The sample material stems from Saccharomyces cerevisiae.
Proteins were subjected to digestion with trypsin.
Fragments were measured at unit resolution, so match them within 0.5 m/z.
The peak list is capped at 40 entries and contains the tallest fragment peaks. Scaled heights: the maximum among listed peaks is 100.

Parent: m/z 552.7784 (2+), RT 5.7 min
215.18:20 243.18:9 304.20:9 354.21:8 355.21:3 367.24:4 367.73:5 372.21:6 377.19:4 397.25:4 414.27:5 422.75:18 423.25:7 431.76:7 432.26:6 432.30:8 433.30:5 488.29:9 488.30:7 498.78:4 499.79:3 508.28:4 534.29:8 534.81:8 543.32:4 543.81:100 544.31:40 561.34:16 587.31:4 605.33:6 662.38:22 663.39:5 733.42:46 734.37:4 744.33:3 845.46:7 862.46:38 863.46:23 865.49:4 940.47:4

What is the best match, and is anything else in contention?
EIEATEERK
Estimated confidence: firm, 99%

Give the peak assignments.
mz,ion
432.30,y3
561.34,y4
662.38,y5
733.42,y6
367.24,y6(2+)
862.46,y7
431.76,y7(2+)
488.29,y8(2+)
243.18,b2
372.21,b3
414.27,y3-H2O
543.32,y4-H2O
845.46,y7-NH3
422.75,y7-H2O(2+)
354.21,b3-H2O
940.47,b8-H2O
215.18,a2
543.81,precursor-H2O(2+)
663.39,y5 isotope
734.37,y6 isotope
863.46,y7 isotope